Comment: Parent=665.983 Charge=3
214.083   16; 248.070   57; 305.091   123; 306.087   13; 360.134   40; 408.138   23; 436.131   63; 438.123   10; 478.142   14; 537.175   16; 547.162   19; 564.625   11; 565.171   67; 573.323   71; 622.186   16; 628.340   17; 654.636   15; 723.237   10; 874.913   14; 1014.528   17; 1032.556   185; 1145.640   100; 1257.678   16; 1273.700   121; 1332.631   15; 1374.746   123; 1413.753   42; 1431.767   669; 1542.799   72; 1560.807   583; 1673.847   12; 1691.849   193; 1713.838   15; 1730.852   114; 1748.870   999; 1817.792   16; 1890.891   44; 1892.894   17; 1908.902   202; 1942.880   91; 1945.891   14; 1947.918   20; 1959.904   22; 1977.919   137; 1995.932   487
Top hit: SC(cam)GMEGTQLPSTTAFRPR
Reliability: very high, 99%
Other candidates: none
Modifications: carbamidomethylation on C2 | Elemental formula: C82H134N26O28S2 | Calculated mass: 1994.9302 Da | Intensity explained: 89% | Cleavages seen: 9 of 17 | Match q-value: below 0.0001 | Species: Akkermansia muciniphila | Precursor neutral mass: 1994.927 Da
Ion assignments:
ion	m/z
b2	248.07
b3	305.09
a4	408.14
b4	436.13
int. C(cam)GME	478.14
a5	537.18
b5-H2O	547.16
y15 3+	564.63
b5	565.17
y10 2+	573.32
b7	723.24
y9	1032.56
y10	1145.64
y11	1273.70
y12	1374.75
y13-H2O	1413.75
y13	1431.77
y14-H2O	1542.80
y14	1560.81
y15-H2O	1673.85
y15	1691.85
y16-H2O	1730.85
y16	1748.87
y17-H2O	1890.89
y17	1908.90
parent	1995.93

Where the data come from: Sample: Akkermansia muciniphila ATCC BAA-835. Recorded for this sample: strain: ATCC BAA-835; treatment: monoculture; medium: BHI base medium; material: cell pellet; time: 24 h. Enzyme used for proteolysis: trypsin. Instrument for these spectra: timsTOF Pro.